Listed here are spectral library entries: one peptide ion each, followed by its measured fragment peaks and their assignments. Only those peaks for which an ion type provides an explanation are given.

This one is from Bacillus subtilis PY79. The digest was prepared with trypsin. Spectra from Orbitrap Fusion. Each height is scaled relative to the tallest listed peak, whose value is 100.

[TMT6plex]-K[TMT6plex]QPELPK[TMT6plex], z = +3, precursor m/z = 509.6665
230.171 (47) "whole tag"
376.277 (12) "y1+"
473.330 (50) "y2+"
503.994 (3) "precursor-NH3+++"
527.839 (9) "b5++"
586.415 (8) "y3+"
587.427 (18) "b1+"
687.490 (25) "a2+"
715.482 (20) "b2+"
812.509 (18) "y5+"
913.588 (32) "a4+"
923.544 (4) "y6-NH3+"
941.584 (60) "b4+"
1026.673 (16) "a5+"
1054.666 (5) "b5+"
1526.991 (100) "precursor+"
Confidence in the match: 0.99

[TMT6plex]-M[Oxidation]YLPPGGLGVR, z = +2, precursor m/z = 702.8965
136.076 (12) "Y immonium"
175.119 (21) "y1+"
230.171 (59) "whole tag"
314.183 (6) "y3-NH3+"
377.207 (11) "b1+"
476.272 (47) "b2-CH4SO+"
540.271 (12) "b2+"
589.356 (57) "b3-CH4SO+"
655.390 (16) "y7+"
735.417 (39) "y8-NH3+"
752.443 (100) "y8+"
848.500 (6) "y9-NH3+"
865.528 (24) "y9+"
897.505 (15) "b7-CH4SO+"
1028.590 (42) "y10+"
1067.611 (10) "b9-CH4SO+"
Confidence in the match: 0.99

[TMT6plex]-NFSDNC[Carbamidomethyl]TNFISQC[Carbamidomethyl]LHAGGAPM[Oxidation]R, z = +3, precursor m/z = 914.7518
110.071 (34) "H immonium"
120.081 (49) "F immonium"
133.043 (15) "C(cam) immonium"
175.119 (16) "y1+"
181.107 (6) "internal HA-CO"
209.103 (9) "internal HA"
216.098 (16) "internal TN"
230.170 (31) "whole tag"
316.219 (6) "a1+"
344.214 (33) "b1+"
355.209 (20) "y3-CH4SO+"
376.129 (9) "internal NC[Carbamidomethyl]T"
463.287 (14) "a2+"
483.267 (6) "y5-CH4SO+"
491.283 (41) "b2+"
540.290 (65) "y6-CH4SO+"
578.315 (40) "b3+"
604.288 (13) "y6+"
611.328 (80) "y7-CH4SO+"
675.328 (13) "y7+"
693.342 (100) "b4+"
748.387 (84) "y8-CH4SO+"
790.365 (7) "b5-NH3+"
807.386 (87) "b5+"
861.470 (30) "y9-CH4SO+"
939.423 (16) "a6+"
967.417 (39) "b6+"
1021.502 (32) "y10-CH4SO+"
1050.453 (10) "b7-H2O+"
1068.465 (31) "b7+"
1149.560 (17) "y11-CH4SO+"
1154.514 (7) "a8+"
1165.490 (14) "b8-NH3+"
1182.507 (65) "b8+"
1236.593 (65) "y12-CH4SO+"
1301.584 (17) "a9+"
1312.557 (7) "b9-NH3+"
1329.576 (73) "b9+"
1349.681 (22) "y13-CH4SO+"
Confidence in the match: 0.99